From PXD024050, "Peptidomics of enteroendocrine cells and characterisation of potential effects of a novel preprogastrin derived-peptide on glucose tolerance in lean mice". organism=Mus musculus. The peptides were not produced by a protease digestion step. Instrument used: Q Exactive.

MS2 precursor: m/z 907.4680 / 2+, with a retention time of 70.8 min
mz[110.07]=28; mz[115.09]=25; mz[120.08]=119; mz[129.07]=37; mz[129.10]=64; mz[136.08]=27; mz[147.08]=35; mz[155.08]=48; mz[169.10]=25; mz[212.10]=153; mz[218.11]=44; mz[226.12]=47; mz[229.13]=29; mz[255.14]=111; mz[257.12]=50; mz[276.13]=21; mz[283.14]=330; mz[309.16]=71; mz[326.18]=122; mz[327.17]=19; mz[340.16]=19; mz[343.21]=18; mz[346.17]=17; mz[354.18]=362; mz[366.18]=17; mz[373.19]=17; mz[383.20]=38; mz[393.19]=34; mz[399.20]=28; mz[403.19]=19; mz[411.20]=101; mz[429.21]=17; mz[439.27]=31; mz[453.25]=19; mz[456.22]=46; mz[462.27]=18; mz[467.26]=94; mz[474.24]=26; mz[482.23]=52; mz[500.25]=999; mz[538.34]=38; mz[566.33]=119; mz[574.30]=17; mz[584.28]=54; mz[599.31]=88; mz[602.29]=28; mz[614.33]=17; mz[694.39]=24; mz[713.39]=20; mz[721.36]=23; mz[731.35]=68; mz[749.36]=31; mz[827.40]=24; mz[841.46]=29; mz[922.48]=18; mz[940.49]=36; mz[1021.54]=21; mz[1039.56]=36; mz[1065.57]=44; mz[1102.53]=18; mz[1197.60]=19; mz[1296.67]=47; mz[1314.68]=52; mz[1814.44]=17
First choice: GAFPAGTFPGAGALVPGGAAGA, 0.99
PTMs: none
Calculated monoisotopic mass: 1812.9159 Da
Explained intensity: 72%
Bonds covered: 12 of 21
Observed mass: 1812.921 Da
Ion assignments:
147.08	y2
218.11	y3
346.17	y5
403.19	y6
500.25	y7
599.31	y8
1065.57	y14
129.07	b2
276.13	b3
373.19	b4
602.29	b7
749.36	b8
1102.53	b13
1314.68	b15
584.28	b7-18
731.35	b8-18
1197.60	b14-18
1296.67	b15-18
574.30	a7
721.36	a8
155.08	int PG
169.10	int PA
212.10	int PGG
226.12	int PAG
257.12	int GAGA
283.14	int PGAG
327.17	int PAGT
354.18	int PGAGA
411.20	int PGGAAG
467.26	int PGAGAL
474.24	int PAGTF
120.08	imm(F)